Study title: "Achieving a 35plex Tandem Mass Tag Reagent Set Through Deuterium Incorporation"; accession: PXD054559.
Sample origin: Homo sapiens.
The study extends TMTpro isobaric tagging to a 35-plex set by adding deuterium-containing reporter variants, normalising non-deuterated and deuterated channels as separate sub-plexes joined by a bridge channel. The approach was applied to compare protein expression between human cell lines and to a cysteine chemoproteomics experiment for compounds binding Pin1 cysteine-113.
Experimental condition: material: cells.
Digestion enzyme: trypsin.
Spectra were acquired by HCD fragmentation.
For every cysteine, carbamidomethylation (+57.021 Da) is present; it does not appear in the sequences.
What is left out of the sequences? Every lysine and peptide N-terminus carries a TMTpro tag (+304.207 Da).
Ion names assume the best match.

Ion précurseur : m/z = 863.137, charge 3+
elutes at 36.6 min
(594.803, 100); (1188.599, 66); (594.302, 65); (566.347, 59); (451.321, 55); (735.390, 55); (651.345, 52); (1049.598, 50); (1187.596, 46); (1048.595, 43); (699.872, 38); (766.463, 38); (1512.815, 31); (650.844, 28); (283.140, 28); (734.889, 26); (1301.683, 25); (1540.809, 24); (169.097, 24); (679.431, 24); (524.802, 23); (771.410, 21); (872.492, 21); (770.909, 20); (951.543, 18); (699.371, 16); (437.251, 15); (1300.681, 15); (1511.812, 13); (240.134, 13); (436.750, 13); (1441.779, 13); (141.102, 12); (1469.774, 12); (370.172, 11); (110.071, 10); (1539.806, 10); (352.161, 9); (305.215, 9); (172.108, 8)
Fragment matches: 451.32 = y1 +K, 566.35 = y2 +D, 679.43 = y3 +I, 766.46 = y4 +S, 951.54 = y6 +GQ, 1048.60 = y7 +P, 524.80 = y7++, 872.49 = b5, 436.75 = b5++, 1187.60 = b8 +AED, 594.30 = b8++, 1300.68 = b9 +L, 650.84 = b9++, 699.37 = b10++ +P, 734.89 = b11++ +A, 1539.81 = b12 +A, 1511.81 = a12, 141.10 = int. PA-CO, 169.10 = int. PA, 240.13 = int. PAA, 283.14 = int. PGQ, 370.17 = int. PGQS, 305.22 = whole tag, 1049.60 = y7 13C, 1188.60 = b8 13C
Top candidate: QRPADAEDLPAAPGQSIDK
Confidence: almost certain, 99%
Elemental formula: C99[13C]14H185N27[15N]4O37 | Theoretical neutral mass: 2586.3899 Da | Explained intensity: 63% | Bonds covered: 11 of 18 | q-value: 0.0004 | Protein match: eEF1A lysine and N-terminal methyltransferase (METTL13, Q8N6R0) | Protein positions: 448-466 | Species: Homo sapiens | Order not shown by the fragments: Q1-D5, A6-D8, G14-Q15